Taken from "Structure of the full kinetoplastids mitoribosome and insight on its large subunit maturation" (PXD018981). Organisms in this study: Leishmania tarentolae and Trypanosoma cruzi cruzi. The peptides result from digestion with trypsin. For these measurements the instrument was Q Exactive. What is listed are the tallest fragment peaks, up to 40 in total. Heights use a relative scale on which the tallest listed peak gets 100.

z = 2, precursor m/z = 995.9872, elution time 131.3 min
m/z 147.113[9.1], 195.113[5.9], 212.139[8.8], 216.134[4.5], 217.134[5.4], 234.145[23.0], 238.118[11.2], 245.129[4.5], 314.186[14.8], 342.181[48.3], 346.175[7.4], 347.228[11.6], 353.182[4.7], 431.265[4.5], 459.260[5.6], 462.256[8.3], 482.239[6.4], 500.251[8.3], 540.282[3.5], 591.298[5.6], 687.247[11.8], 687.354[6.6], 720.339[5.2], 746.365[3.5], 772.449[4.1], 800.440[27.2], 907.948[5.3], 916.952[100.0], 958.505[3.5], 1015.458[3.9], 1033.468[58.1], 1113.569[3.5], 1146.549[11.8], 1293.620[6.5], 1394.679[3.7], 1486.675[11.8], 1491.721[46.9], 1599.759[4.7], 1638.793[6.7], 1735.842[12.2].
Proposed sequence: GTPPFPTFIPSEEEDLSK (near certain)
Modified residues: none; Molecular formula: C91H135N19O31; Theoretical neutral mass: 1989.9571 Da; Precursor mass error: +1.4 ppm; Share of listed intensity explained: 85%; Bonds covered: 14 of 17; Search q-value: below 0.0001; Protein match: Large ribosomal subunit protein uL3m (LtaPh_2900300, A0A640KS05); Position in protein: 349-366; Observed mass: 1989.960 Da; Stretches of unproven order: G1-T2, P10-E12
Identified fragments:
147.113	y1
195.113	internal PP
216.134	y2-H2O
217.134	internal PF-CO
234.145	y2
238.118	b3-H2O
245.129	internal PF
342.181	internal PPF
346.175	internal FPT
347.228	y3
353.182	b4
459.260	internal PTFI
462.256	y4
482.239	b5-H2O
500.251	b5
540.282	internal PPFPT
591.298	y5
687.247	internal PSEEED
687.354	internal PPFPTF
720.339	y6
746.365	y13²⁺
907.948	y16-H2O²⁺
916.952	y16²⁺
958.505	b9
1015.458	y9-H2O
1033.468	y9
1146.549	y10
1293.620	y11
1394.679	y12
1491.721	y13
1638.793	y14
1735.842	y15